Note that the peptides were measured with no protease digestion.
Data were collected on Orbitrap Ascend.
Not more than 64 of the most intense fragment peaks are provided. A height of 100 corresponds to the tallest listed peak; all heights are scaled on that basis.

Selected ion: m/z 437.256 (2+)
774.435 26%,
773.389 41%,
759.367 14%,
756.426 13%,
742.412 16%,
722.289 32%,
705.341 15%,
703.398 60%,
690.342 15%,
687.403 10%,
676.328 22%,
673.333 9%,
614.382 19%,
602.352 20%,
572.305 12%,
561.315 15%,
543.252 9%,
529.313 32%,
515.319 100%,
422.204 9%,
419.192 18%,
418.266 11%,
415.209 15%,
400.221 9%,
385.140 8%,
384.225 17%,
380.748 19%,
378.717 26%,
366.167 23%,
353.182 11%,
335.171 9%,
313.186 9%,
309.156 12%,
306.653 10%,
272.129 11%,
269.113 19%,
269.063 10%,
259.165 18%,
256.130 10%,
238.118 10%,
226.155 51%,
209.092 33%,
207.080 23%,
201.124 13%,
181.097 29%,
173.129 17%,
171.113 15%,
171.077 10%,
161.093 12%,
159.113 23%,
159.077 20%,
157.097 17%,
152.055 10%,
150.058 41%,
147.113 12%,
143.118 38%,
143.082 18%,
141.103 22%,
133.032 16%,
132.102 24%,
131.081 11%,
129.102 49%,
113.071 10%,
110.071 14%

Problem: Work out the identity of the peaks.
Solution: 132.102 -> y1, 418.266 -> y4, 515.319 -> y5, 602.352 -> y6, 703.398 -> y7, 774.435 -> y8, 171.113 -> b2, 742.412 -> b8, 201.124 -> y4-NH3^2, 756.426 -> y8-H2O, 378.717 -> y8-H2O^2, 143.118 -> a2, 313.186 -> int(SPK), 384.225 -> int(PKSA), 400.221 -> int(SPKS)

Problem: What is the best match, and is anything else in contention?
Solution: {"VATSPKSAL": 0.95}

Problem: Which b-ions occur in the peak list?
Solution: b2 and b8.

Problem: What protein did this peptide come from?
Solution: Synphilin-1 (SNCAIP, Q9Y6H5), residues 791 to 799.

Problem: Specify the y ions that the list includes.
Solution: y1, y4, y5, y6, y7 and y8.

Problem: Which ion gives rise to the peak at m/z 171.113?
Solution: The ion at m/z 171.113 is b2, corresponding to the first 2 residues (VA), charge 1+.